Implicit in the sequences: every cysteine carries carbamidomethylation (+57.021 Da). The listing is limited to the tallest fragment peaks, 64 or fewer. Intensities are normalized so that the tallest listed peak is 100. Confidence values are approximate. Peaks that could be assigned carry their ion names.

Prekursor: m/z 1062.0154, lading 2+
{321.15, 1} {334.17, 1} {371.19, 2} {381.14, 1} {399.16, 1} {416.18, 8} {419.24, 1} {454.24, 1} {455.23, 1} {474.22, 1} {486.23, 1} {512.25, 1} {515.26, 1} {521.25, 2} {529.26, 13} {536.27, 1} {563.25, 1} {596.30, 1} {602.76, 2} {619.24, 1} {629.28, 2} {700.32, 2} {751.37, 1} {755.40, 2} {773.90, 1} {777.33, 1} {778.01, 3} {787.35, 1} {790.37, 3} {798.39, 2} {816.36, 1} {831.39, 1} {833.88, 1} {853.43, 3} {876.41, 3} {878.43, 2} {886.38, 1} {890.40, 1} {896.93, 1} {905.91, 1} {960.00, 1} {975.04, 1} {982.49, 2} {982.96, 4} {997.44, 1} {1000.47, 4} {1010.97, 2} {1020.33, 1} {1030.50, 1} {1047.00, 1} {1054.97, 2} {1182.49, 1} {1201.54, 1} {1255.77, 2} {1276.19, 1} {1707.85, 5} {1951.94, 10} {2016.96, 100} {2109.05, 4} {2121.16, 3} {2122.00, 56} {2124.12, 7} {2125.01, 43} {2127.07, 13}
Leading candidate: not identified

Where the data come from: Sample organism: Mus musculus. Experimental condition: material: bone marrow myeloma cells; treatment: immunoprecipitation with anti-YBX1 antibody; extract: YBX1 immunoprecipitate, in-gel trypsin digest. For digestion, trypsin was used. Setup: Q Exactive HF, CID.